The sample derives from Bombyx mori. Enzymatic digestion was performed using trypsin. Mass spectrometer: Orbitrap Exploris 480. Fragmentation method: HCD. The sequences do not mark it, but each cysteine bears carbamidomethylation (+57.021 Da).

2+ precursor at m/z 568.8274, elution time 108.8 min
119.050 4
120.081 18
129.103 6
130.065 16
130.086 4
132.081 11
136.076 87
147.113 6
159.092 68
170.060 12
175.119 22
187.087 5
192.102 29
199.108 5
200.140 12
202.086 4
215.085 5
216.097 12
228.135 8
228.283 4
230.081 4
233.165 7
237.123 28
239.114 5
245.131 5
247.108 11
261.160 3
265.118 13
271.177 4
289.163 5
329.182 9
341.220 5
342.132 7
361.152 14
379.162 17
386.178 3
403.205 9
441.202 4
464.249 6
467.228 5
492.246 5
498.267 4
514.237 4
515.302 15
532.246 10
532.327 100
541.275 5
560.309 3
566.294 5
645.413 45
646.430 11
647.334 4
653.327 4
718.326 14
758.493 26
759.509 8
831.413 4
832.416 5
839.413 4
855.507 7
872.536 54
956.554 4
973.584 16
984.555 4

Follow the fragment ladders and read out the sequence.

From precursor m/z 568.8274 and charge 2+, the neutral mass comes to 1135.640 Da.

The y series is read from the C-terminus and starts from water plus a proton (19.018):
y1 175.119: +156.101 = R
y(n) 532.327: +357.208 = unidentified residues
y(n) 645.413: +113.086 = L/I
y(n) 758.493: +113.080 = L/I
y(n) 872.536: +114.043 = N
y(n) 973.584: +101.048 = T
Gap from the last y ion to MH+: 163.06 = Y

We read the b series from the N-terminus, starting from a proton (1.007):
b2 265.118: +264.111 = possibly T + Y (order not shown)
b3 379.162: +114.044 = N
b4 492.246: +113.084 = L/I

That gives YTNLL[gap 357.208]R; these steps do not settle the rest. L stands for leucine or isoleucine, which have the same mass.

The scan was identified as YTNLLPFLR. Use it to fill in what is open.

357.208: PFL, 357.205 by calculation
Total: 1135.639 Da calculated, 1135.640 Da from the precursor.

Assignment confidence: almost certain
Fragment assignments: immonium F 120.08; immonium Y 136.08; y1 175.12; NL-CO internal 200.14; TN internal 216.10; NL internal 228.14; FL-CO internal 233.17; a2 237.12; PF internal 245.13; b2-H2O 247.11; FL internal 261.16; b2 265.12; y2-NH3 271.18; TNL internal 329.18; NLL internal 341.22; b3-H2O 361.15; b3 379.16; a4 464.25; b4 492.25; y4-NH3 515.30; y4 532.33; precursor-NH3++ 560.31; y5 645.41; y6 758.49; y7-NH3 855.51; y7 872.54; y8-NH3 956.55; y8 973.58